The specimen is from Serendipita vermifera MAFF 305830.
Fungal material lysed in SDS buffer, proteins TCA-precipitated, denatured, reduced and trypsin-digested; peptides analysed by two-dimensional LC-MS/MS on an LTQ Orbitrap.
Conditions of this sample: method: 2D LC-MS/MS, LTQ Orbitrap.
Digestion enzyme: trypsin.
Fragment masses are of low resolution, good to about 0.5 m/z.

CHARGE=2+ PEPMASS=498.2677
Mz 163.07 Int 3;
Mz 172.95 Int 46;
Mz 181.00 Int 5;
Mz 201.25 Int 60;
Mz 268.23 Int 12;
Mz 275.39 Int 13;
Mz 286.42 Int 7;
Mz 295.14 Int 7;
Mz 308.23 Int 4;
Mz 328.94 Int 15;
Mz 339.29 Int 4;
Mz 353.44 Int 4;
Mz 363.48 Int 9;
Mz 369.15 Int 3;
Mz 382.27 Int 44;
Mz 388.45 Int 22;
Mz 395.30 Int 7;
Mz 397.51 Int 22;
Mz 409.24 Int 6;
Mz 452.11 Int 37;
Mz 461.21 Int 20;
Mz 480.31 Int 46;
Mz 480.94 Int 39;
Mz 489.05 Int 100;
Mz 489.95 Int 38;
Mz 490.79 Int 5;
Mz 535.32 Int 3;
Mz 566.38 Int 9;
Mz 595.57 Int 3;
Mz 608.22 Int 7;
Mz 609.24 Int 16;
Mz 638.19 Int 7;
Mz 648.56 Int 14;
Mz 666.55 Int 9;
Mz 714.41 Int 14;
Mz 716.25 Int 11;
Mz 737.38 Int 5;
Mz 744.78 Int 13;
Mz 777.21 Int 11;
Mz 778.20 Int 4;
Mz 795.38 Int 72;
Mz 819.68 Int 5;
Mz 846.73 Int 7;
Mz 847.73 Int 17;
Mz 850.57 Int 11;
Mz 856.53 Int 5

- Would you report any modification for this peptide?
  Negative.

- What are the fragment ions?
  y2 275.39, y3 388.45, y4 535.32, y4++ 268.23, y5 666.55, y6 795.38, b2 201.25, b4 461.21, b5 608.22, prec-H2O++ 489.05

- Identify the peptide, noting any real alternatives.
  SLEMFIQK 98%

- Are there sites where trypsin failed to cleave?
  Missed cleavages: none.

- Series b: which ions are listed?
  b2, b4 and b5.

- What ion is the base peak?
  You are looking at prec-H2O++ at m/z 489.05, which corresponds to the whole peptide after loss of water.